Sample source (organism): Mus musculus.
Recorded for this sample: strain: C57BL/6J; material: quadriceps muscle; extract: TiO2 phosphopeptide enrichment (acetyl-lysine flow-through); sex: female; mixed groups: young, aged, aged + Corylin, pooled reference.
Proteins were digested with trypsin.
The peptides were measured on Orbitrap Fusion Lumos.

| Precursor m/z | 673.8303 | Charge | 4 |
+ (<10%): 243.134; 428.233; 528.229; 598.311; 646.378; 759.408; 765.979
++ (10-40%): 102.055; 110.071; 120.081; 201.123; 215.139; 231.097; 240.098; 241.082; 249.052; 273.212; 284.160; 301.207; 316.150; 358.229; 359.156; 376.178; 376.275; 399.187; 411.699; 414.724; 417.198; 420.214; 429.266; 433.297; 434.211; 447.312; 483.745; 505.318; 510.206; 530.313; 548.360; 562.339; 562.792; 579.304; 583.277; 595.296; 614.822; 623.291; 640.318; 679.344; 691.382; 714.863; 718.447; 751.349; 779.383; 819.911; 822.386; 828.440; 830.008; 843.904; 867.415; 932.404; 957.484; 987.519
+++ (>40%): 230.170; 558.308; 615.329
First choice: (+229.16)-C(+47.98)ELQAALEEAEASLEHEEGK(+229.16)
Assignment confidence: 45%
Next best: (+229.16)-C(+47.98)EIQAALEEAEASLEHEEGK(+229.16) (45%)
Mass alone cannot separate the I and L versions.
Neutral mass: 2691.292 Da
Fragment ions (top candidate): y_1 = 376.28; y_2 = 433.30; y_3 = 562.34; y_4 = 691.38; y_5 = 828.44; y_5 2+ = 414.72; y_6 = 957.48; y_8 2+ = 579.30; y_9 2+ = 614.82; y_10 2+ = 679.34; y_11 2+ = 714.86; y_12 2+ = 779.38; y_13 2+ = 843.90; b_2 = 510.21; b_3 = 623.29; b_4 = 751.35; b_5 = 822.39; a_3 = 595.30; internal-AEAS = 359.16; immonium E = 102.06; immonium H = 110.07; tag ion = 230.17